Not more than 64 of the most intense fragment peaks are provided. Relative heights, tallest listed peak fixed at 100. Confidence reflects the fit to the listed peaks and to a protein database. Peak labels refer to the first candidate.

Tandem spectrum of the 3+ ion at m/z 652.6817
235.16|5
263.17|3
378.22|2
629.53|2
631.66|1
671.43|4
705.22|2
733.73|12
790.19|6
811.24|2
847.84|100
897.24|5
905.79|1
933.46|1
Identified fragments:
- 671.43: y5
- 933.46: y7
- 733.73: y12++
- 790.19: y13++
- 847.84: y14++
- 897.24: y15++
- 263.17: b2
- 378.22: b3
- 235.16: a2
Candidate sequences:
  YVDLGFSIKDFPQWLK (confidence 0.99)
Modifications: none; Precursor mass error: +2.0 ppm; Backbone bonds with an ion: 6 of 15; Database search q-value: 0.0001; Neutral mass: 1955.023 Da; Stretches of unproven order: G5-K9, D10-F11, P12-K16

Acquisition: Species in the dataset: Bathymodiolus thermophilus and Bathymodiolus azoricus. Sample details: material: gill tissue. The protease here was trypsin. Low-resolution MS/MS; allow 0.5 m/z on fragment masses.